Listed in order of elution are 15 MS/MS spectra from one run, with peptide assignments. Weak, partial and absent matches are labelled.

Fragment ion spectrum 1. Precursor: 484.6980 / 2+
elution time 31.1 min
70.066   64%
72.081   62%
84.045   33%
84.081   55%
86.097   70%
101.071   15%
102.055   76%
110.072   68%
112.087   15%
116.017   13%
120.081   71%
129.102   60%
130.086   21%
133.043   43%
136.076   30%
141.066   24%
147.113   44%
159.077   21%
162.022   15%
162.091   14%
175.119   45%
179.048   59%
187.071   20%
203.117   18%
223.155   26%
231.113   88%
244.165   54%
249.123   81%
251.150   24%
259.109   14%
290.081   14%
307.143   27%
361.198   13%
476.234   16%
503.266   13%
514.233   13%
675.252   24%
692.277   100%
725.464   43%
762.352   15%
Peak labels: 692.277 is y(5)+ | 249.123 is a(2)+ | 102.055 is a(1)+ | 120.081 is F immonium | 179.048 is y(1)+ | 133.043 is C(cam) immonium | 84.045 is E-H2O immonium | 675.252 is y(5)-NH3+ | 112.087 is R-NH3 immonium | 290.081 is y(2)-H2O+ | 259.109 is b(2)-H2O+ | 514.233 is int(NRNE)
Candidates:
1) [Acetyl]-SFNRNEC[Carbamidomethyl] | toss-up, 40%
2) something else | toss-up, 60%

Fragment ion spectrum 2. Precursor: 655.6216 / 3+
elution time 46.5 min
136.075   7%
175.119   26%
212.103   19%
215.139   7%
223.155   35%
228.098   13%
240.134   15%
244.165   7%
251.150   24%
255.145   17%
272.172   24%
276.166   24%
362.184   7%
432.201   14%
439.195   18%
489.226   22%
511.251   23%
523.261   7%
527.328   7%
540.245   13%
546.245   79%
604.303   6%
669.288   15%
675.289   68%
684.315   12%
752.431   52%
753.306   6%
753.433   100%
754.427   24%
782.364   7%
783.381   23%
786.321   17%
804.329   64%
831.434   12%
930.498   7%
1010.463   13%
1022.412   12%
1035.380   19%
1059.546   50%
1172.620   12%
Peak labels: 546.245 is y(5)+ | 675.289 is y(6)+ | 804.329 is y(7)+ | 175.119 is y(1)+ | 272.172 is y(2)+ | 783.381 is b(7)+ | 489.226 is y(4)+ | 255.145 is y(2)-NH3+ | 786.321 is y(7)-H2O+ | 432.201 is y(3)+ | 1010.463 is b(10)-H2O+ | 1022.412 is y(9)+ | 684.315 is b(6)+ | 362.184 is b(3)-NH3+
Candidates:
1) LQHSM[Oxidation]AVSASMEEGGC[Carbamidomethyl]PR at M+2 | near certain, 99%
Molecular formula: C77H127N25O29S3 | From protein: Capping protein inhibiting regulator of actin like (Cracdl, E9Q3M9) | Species: Mus musculus

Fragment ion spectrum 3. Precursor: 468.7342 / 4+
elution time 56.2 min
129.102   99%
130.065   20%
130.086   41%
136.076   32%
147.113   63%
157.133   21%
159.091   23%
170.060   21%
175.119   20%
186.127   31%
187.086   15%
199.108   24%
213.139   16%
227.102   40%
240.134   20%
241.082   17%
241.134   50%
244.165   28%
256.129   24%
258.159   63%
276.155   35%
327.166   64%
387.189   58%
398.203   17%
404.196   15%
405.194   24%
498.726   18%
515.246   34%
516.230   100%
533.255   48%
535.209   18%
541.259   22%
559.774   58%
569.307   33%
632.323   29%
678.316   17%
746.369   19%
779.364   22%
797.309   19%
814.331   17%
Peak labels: 516.230 is y(4)-NH3+ | 129.102 is y(1)-H2O+ | 147.113 is y(1)+ | 387.189 is y(3)-H2O+ | 533.255 is y(4)+ | 130.086 is y(1)-NH3+ | 276.155 is y(2)+ | 515.246 is y(4)-H2O+ | 632.323 is y(5)+ | 405.194 is y(3)+ | 746.369 is y(6)+ | 797.309 is b(6)-NH3+ | 498.726 is b(8)-NH3++ | 535.209 is b(4)-NH3+ | 814.331 is b(6)+
Candidates:
1) [Acetyl]-KHEDFDKAINVQEEK | very likely, 85%
2) something else | long shot, 15%
Molecular formula: C81H126N22O29 | From protein: Spectrin alpha chain, non-erythrocytic 1 (Sptan1, P16546) | Species: Mus musculus

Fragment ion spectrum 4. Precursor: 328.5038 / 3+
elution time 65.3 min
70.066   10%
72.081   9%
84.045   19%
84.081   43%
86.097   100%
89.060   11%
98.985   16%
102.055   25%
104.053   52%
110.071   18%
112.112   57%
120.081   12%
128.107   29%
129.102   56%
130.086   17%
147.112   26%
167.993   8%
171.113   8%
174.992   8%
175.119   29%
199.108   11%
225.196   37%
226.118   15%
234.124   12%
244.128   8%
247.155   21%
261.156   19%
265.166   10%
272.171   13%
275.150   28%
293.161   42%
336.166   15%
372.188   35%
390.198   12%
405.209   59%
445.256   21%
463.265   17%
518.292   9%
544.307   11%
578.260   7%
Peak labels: 86.097 is L/I immonium | 129.102 is y(1)-H2O+ | 104.053 is M immonium | 84.081 is K-NH3 immonium | 293.161 is b(2)+ | 372.188 is y(3)-H2O+ | 128.107 is a(1)+ | 275.150 is b(2)-H2O+ | 147.112 is y(1)+ | 102.055 is E immonium | 445.256 is b(4)-H2O+ | 261.156 is y(2)+ | 84.045 is E-H2O immonium | 110.071 is H immonium | 130.086 is y(1)-NH3+ | 463.265 is b(4)+ | 390.198 is y(3)+ | 265.166 is a(2)+ | 244.128 is y(2)-NH3+ | 171.113 is int(IG) | 578.260 is y(5)+
Candidates:
1) [Acetyl]-LHIGMENK | very likely, 85%
2) something else | long shot, 15%
Molecular formula: C42H70N12O13S | From protein: Unconventional myosin-Va (Myo5a, Q99104) | Species: Mus musculus

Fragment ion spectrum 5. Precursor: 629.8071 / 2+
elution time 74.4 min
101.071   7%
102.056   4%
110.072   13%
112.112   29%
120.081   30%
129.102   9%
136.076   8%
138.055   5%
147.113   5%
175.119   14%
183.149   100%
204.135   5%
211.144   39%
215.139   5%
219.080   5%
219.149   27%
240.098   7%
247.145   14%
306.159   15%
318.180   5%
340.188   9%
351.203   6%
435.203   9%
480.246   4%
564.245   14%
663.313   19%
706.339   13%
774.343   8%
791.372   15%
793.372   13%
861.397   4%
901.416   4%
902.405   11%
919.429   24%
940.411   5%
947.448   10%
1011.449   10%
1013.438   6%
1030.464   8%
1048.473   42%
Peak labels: 183.149 is a(2)+ | 1048.473 is y(8)+ | 211.144 is b(2)+ | 919.429 is y(7)+ | 663.313 is y(5)+ | 791.372 is y(6)+ | 306.159 is y(2)+ | 564.245 is y(4)+ | 175.119 is y(1)+ | 902.405 is y(7)-NH3+ | 435.203 is y(3)+ | 340.188 is b(3)+ | 1030.464 is y(8)-H2O+ | 774.343 is y(6)-NH3+ | 101.071 is Q immonium | 901.416 is y(7)-H2O+ | 102.056 is E immonium
Candidates:
1) [Delta:H(2)C(2)]-ALEQQVEEMR | likely, 70%
2) something else | long shot, 30%

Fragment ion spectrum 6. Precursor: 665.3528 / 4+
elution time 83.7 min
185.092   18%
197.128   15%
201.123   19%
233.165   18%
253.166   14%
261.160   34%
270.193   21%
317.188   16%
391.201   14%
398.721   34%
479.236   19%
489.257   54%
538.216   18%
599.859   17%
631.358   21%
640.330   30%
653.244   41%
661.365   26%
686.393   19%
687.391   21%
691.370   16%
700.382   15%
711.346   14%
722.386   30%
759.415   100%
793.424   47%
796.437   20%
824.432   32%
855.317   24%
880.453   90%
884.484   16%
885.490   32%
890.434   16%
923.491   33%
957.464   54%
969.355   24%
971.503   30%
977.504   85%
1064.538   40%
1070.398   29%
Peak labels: 759.415 is b(6)+ | 880.453 is y(8)+ | 977.504 is y(9)+ | 489.257 is y(9)++ | 793.424 is y(7)+ | 1064.538 is y(10)+ | 640.330 is int(PDKPTT) | 722.386 is y(6)+ | 971.503 is b(8)+ | 631.358 is b(5)+ | 270.193 is b(2)+ | 201.123 is int(SL) | 185.092 is int(SP) | 197.128 is int(PV) | 253.166 is b(2)-NH3+
Candidates:
1) LRYPTQPDKPTTPVSPSASRPSLY | very likely, 90%
Molecular formula: C119H188N32O37 | From protein: Protein phosphatase 1 regulatory subunit 12B (Ppp1r12b, Q8BG95) | Species: Mus musculus

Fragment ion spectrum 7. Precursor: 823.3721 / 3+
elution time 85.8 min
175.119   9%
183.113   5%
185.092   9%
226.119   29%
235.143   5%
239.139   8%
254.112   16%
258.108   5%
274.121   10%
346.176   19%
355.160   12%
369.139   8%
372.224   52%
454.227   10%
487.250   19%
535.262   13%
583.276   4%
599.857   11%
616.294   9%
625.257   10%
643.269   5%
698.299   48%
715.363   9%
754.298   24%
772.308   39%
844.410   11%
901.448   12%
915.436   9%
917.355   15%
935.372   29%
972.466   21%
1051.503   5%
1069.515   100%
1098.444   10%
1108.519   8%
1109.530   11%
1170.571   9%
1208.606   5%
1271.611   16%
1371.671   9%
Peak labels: 1069.515 is y(10)+ | 372.224 is y(3)+ | 772.308 is b(6)+ | 935.372 is b(7)+ | 226.119 is int(PQ) | 754.298 is b(6)-H2O+ | 972.466 is y(9)+ | 487.250 is y(4)+ | 254.112 is b(2)-H2O+ | 1271.611 is y(12)+ | 917.355 is b(7)-H2O+ | 535.262 is y(10)++ | 355.160 is int(PGAE) | 844.410 is y(7)+ | 625.257 is b(5)-H2O+ | 454.227 is int(PGAEV) | 1098.444 is b(8)+ | 616.294 is y(5)+ | 915.436 is y(8)+ | 715.363 is y(6)+ | 1170.571 is y(11)+ | 369.139 is b(3)-H2O+ | 643.269 is b(5)+ | 258.108 is int(QE) | 1051.503 is y(10)-H2O+ | 583.276 is int(PGAEVE)
Candidates:
1) [Acetyl]-TQDQQEYYVTTPGAEVEDPQK | very likely, 90%
Molecular formula: C106H158N26O42 | From protein: Ankyrin-2 (Ank2, Q8C8R3) | Species: Mus musculus

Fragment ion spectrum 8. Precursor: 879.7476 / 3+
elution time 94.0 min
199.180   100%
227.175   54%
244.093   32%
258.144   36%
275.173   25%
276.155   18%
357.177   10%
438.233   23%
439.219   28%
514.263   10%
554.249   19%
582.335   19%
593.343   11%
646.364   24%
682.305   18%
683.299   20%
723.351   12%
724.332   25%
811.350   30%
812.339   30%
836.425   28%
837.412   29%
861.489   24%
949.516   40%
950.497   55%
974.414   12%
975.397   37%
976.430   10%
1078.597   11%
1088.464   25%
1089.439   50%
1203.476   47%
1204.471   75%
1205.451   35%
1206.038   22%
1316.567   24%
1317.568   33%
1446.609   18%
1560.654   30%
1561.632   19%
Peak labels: 199.180 is a(2)+ | 1204.471 is y(9)+ | 227.175 is b(2)+ | 1089.439 is y(8)+ | 949.516 is b(8)+ | 975.397 is y(7)+ | 258.144 is y(2)-H2O+ | 1317.568 is y(10)+ | 244.093 is int(EN) | 1560.654 is y(12)+ | 812.339 is y(6)+ | 836.425 is b(7)+ | 439.219 is y(3)+ | 1206.038 is y(19)++ | 683.299 is y(5)+ | 554.249 is y(4)+ | 1446.609 is y(11)+ | 276.155 is y(2)+ | 593.343 is b(5)+ | 357.177 is int(ENI)
Candidates:
1) LLTQHENIKNEIDNYEEDYQ[Deamidated]K | toss-up, 40%
2) LLTQHENIKNEIDN[Deamidated]YEEDYQK | long shot, 25%
3) LLTQHEN[Deamidated]IKNEIDNYEEDYQK | long shot, 20%
4) LLTQHENIKN[Deamidated]EIDNYEEDYQK | long shot, 10%
From protein: Spectrin beta chain, non-erythrocytic 1 (Sptbn1, Q62261) | Species: Mus musculus

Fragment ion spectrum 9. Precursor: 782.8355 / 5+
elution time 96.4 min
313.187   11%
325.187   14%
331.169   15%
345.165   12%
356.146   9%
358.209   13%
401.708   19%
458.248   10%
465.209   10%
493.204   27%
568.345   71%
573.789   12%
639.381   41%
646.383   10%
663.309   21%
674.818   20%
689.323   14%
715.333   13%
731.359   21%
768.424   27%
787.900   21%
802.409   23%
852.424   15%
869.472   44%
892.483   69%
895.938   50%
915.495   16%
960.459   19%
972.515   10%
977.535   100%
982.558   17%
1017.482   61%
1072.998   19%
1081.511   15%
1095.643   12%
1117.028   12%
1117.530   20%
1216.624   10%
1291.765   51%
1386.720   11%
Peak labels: none made
Candidates: unassigned

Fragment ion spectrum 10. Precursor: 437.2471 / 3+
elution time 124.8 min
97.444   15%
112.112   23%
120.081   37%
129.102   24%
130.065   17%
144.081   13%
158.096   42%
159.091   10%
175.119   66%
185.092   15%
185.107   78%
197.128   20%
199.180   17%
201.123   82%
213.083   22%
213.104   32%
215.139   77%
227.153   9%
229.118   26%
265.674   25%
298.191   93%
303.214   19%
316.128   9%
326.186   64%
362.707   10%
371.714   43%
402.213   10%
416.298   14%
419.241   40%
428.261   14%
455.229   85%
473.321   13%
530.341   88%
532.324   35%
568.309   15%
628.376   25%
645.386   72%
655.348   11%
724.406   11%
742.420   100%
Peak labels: 742.420 is y(7)+ | 298.191 is a(2)+ | 530.341 is y(5)+ | 455.229 is b(3)+ | 175.119 is y(1)+ | 326.186 is b(2)+ | 371.714 is y(7)++ | 265.674 is y(5)++ | 112.112 is a(1)+ | 303.214 is y(2)+ | 568.309 is b(4)+ | 416.298 is y(3)+ | 473.321 is y(4)+ | 724.406 is y(7)-H2O+ | 362.707 is y(7)-H2O++ | 159.091 is W immonium | 316.128 is int(WE)
Candidates:
1) [Delta:H(2)C(2)]-IWEIPDGGLKR | very likely, 85%
2) something else | long shot, 15%
From protein: Coronin-2B (Coro2b, Q8BH44) | Species: Mus musculus

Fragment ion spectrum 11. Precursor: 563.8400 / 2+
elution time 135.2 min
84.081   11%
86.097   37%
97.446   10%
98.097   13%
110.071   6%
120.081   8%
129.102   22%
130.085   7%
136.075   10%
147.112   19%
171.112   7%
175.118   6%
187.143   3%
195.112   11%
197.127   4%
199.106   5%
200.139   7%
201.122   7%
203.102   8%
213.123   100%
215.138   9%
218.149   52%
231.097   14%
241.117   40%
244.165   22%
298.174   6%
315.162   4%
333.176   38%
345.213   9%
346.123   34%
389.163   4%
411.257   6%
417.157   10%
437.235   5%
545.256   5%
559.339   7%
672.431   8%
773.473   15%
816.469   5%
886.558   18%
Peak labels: 213.123 is a(2)+ | 241.117 is b(2)+ | 86.097 is L/I immonium | 244.165 is y(2)+ | 129.102 is y(1)-H2O+ | 147.112 is y(1)+ | 886.558 is y(8)+ | 773.473 is y(7)+ | 84.081 is K-NH3 immonium | 215.138 is int(LT) | 345.213 is y(3)+ | 672.431 is y(6)+ | 171.112 is int(TP-CO) | 559.339 is y(5)+ | 130.085 is y(1)-NH3+ | 199.106 is int(TP) | 437.235 is b(4)-H2O+ | 197.127 is int(LT-H2O) | 187.143 is int(LT-CO)
Candidates:
1) [Delta:H(2)C(2)]-DVLTITLTPK | likely, 80%
2) something else | long shot, 20%

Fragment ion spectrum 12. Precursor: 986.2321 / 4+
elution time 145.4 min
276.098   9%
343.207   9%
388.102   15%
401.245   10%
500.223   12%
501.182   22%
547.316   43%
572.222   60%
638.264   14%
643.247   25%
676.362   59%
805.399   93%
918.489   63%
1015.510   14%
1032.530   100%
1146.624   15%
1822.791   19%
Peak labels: 1032.530 is y(9)+ | 805.399 is y(7)+ | 918.489 is y(8)+ | 676.362 is y(6)+ | 547.316 is y(5)+ | 1015.510 is y(9)-NH3+ | 638.264 is b(5)-NH3+ | 500.223 is b(4)-H2O+ | 276.098 is b(2)+
Candidates:
1) QM[Oxidation]ELHPDKPPILLVAGKDDMEMC[Carbamidomethyl]ELNLEETGLTR at M+3 | toss-up, 40%
2) QMELHPDKPPILLVAGKDDMEM[Oxidation]C[Carbamidomethyl]ELNLEETGLTR at M+3 | long shot, 10%
3) QMELHPDKPPILLVAGKDDM[Oxidation]EMC[Carbamidomethyl]ELNLEETGLTR at M+3 | long shot, 10%
4) something else | toss-up, 40%

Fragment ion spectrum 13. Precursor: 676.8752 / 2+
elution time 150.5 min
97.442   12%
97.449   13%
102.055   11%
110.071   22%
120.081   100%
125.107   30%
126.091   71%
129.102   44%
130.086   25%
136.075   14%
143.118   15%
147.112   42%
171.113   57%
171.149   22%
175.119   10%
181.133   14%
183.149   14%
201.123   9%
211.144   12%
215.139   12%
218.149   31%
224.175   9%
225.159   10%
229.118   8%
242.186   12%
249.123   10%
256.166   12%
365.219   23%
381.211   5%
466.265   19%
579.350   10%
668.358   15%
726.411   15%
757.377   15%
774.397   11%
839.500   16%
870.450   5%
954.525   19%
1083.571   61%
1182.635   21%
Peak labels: 120.081 is F immonium | 1083.571 is y(9)+ | 171.113 is b(1)+ | 129.102 is y(1)-H2O+ | 147.112 is y(1)+ | 218.149 is y(2)+ | 130.086 is y(1)-NH3+ | 365.219 is y(3)+ | 1182.635 is y(10)+ | 466.265 is y(4)+ | 954.525 is y(8)+ | 839.500 is y(7)+ | 726.411 is y(6)+ | 143.118 is a(1)+ | 668.358 is precursor-NH3++ | 757.377 is b(6)-NH3+ | 242.186 is a(2)+ | 215.139 is int(LT) | 774.397 is b(6)+ | 102.055 is E immonium | 249.123 is int(TF) | 579.350 is y(5)+ | 201.123 is y(2)-NH3+ | 229.118 is int(VE) | 381.211 is b(3)-H2O+ | 870.450 is b(7)-NH3+
Candidates:
1) [Acetyl]-KVEDLFLTFAK | very likely, 90%
Molecular formula: C65H101N13O18 | From protein: Spectrin alpha chain, non-erythrocytic 1 (Sptan1, P16546) | Species: Mus musculus

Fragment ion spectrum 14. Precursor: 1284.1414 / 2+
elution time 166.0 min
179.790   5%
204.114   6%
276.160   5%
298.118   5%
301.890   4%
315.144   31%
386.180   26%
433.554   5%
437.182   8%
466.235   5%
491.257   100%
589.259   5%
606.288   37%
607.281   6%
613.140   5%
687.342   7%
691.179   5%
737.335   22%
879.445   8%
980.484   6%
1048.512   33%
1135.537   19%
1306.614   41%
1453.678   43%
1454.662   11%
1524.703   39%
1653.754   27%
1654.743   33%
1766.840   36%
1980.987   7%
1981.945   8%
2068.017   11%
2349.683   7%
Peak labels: 491.257 is y(5)+ | 1453.678 is y(14)+ | 1306.614 is y(13)+ | 1524.703 is y(15)+ | 606.288 is y(6)+ | 1766.840 is y(17)+ | 1048.512 is y(10)+ | 315.144 is b(2)+ | 1653.754 is y(16)+ | 386.180 is b(3)+ | 737.335 is y(7)+ | 1135.537 is y(11)+ | 2068.017 is y(20)+ | 687.342 is b(6)+ | 1980.987 is y(19)+ | 298.118 is b(2)-NH3+ | 589.259 is y(6)-NH3+
Candidates:
1) WQALSTLLEAFGNSPTIMN[Deamidated]GSATR at M+1 | likely, 70%
2) something else | long shot, 30%

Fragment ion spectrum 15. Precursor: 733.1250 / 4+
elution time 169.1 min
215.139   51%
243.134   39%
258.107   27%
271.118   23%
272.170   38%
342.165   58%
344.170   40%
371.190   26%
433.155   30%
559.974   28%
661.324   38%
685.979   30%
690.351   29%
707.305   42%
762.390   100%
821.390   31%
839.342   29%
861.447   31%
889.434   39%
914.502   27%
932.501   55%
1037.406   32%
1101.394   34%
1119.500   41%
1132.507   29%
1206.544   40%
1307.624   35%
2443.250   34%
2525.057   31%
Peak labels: 215.139 is a(2)+ | 1206.544 is y(10)+ | 889.434 is y(7)+ | 243.134 is b(2)+ | 661.324 is y(5)+ | 1307.624 is y(11)+ | 371.190 is b(3)+
Candidates:
1) LEQM[Oxidation]FLVALADTVATTSTELDENRDK at M+3 | toss-up, 60%
2) something else | toss-up, 40%

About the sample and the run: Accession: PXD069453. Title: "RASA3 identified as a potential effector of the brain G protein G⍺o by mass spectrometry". Sampled organism(s): Mus musculus. Recorded for this sample: material: whole brain lysate immunoprecipitate; treatment: control IgG IP; extract: gel plug in-gel tryptic digest. Proteolysis was carried out with trypsin. Fragmentation was carried out by HCD, with Q Exactive Plus as the instrument.